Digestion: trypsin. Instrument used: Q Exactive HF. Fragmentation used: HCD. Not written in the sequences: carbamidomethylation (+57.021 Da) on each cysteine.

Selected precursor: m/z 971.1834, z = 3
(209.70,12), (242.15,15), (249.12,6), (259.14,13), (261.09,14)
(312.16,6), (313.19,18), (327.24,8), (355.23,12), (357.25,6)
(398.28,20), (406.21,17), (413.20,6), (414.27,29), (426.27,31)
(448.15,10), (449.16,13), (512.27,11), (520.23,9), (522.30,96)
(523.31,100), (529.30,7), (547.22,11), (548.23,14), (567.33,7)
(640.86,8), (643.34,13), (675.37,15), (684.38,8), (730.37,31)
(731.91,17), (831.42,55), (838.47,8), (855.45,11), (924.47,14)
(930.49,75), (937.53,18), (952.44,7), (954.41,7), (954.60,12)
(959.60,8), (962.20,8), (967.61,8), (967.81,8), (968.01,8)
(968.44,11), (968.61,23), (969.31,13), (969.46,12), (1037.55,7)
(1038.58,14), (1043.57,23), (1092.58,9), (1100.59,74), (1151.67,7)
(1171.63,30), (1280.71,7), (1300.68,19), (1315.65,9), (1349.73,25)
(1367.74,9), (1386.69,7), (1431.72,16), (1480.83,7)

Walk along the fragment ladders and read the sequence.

Precursor neutral mass is 2910.528 Da (m/z 971.1834, charge state 3+).

y series (read from the C-terminus; start 19.018, water plus a proton):
y? 357.25: +338.23 = a gap, left open
y? 414.27: +57.02 = G
y? 529.30: +115.03 = D
y? 643.34: +114.04 = N
y? 730.37: +87.03 = S
y? 831.42: +101.05 = T
y? 930.49: +99.07 = V
y? 1043.57: +113.08 = L/I
y? 1100.59: +57.02 = G
y? 1171.63: +71.04 = A
y? 1300.68: +129.05 = E
y? 1431.72: +131.04 = M
MH+ exceeds the last y ion by 1479.82, corresponding to a gap, left open

The b-ion series, read from the N-terminus, with a start of 1.007 (one proton):
b? 242.15: +241.14 = perhaps L/I + Q (order unknown)
b? 355.23: +113.08 = L/I
b? 426.27: +71.04 = A
b? 838.47: +412.20 = a gap, left open
b? 937.53: +99.06 = V
b? 1038.58: +101.05 = T
b? 1151.67: +113.09 = L/I
b? 1280.71: +129.04 = E
b? 1367.74: +87.03 = S
b? 1480.83: +113.09 = L/I

Putting the steps together: {241.14}LA{412.20}VTLESLMEAGLVTSNDG{338.23}. This is not a full sequence. I and L are not distinguished.

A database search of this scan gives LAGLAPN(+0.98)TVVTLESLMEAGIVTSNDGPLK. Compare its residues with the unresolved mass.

241.14 Da is LAG, whose residues add up to 241.143.
412.20 Da is PN(+0.98)TV, whose residues add up to 412.196.
338.23 Da is PLK, whose residues add up to 338.232.
Peptide mass: 2910.526 Da (calculated).

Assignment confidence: highly likely, 95%
Peaks accounted for: 242.15 [b3] | 261.09 [internal-ME] | 313.19 [internal-AGLA] | 327.24 [a4] | 355.23 [b4] | 357.25 [y3] | 398.28 [a5] | 413.20 [internal-PN(+0.98)TV] | 414.27 [y4] | 426.27 [b5] | 512.27 [y5-NH3] | 529.30 [y5] | 643.34 [y6] | 730.37 [y7] | 831.42 [y8] | 838.47 [b9] | 930.49 [y9] | 937.53 [b10] | 1038.58 [b11] | 1043.57 [y10] | 1100.59 [y11] | 1151.67 [b12] | 1171.63 [y12] | 1280.71 [b13] | 1300.68 [y13] | 1349.73 [b14-H2O] | 1367.74 [b14] | 1431.72 [y14] | 1480.83 [b15]